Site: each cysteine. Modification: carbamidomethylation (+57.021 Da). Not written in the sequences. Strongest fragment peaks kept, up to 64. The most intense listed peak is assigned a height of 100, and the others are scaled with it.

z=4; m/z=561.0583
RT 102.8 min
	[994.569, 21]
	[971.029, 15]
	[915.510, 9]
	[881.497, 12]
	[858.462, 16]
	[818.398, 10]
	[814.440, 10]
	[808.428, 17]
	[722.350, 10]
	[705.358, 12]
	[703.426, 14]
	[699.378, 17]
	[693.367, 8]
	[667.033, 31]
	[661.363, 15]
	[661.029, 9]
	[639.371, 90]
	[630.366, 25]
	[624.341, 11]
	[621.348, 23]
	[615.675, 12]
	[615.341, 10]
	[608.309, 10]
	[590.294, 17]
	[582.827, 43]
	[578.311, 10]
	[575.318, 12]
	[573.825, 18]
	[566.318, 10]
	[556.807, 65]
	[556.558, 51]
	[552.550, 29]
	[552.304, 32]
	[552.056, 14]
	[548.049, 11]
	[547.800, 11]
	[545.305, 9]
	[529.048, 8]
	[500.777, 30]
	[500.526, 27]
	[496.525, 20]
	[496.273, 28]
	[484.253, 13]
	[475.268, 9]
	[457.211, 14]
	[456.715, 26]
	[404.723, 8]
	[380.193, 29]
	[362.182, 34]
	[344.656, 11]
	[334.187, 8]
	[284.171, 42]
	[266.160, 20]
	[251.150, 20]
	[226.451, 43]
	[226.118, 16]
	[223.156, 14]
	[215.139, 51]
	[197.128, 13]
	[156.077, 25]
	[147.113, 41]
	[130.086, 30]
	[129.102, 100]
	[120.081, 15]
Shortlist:
1. ELHLDNNKLTRVPGGLAEHK 0.99
Formula: C97H161N31O30 | Calculated monoisotopic mass: 2240.2026 Da | Matched intensity: 65% | Bonds covered: 11 of 19 | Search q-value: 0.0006 | Source protein: Decorin (DCN, P07585) | Measured neutral mass: 2240.204 Da | Order not shown by the fragments: E1-L2, L4-D5, T10-V12, P13-L16, A17-E18
Annotation: 129.102 is y1-H2O, 639.371 is y12^2, 556.807 is parent-NH3^4, 556.558 is parent-H2O^4, 215.139 is a2, 582.827 is y11^2, 284.171 is y2, 147.113 is y1, 362.182 is b3-H2O, 667.033 is y18^3, 500.777 is y18^4+i, 130.086 is y1-NH3, 380.193 is b3, 500.526 is y18^4, 630.366 is y12-H2O^2, 621.348 is y17^3, 266.160 is y2-H2O, 251.150 is LH internal, 573.825 is y11-H2O^2, 808.428 is y8, 590.294 is b5-H2O, 971.029 is b18-NH3^2, 223.156 is LH-CO internal, 703.426 is y13^2, 197.128 is VP internal, 484.253 is y4, 722.350 is b6, 608.309 is b5, 814.440 is b15-NH3^2, 545.305 is y15^3, 475.268 is b4-H2O, 693.367 is y7-H2O, 404.723 is y8^2

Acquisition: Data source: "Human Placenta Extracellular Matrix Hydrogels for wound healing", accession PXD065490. Species sampled: Homo sapiens. Sample conditions: material: decellularized placental extracellular matrix. Digestion enzyme: trypsin. Source instrument: Orbitrap Exploris 480.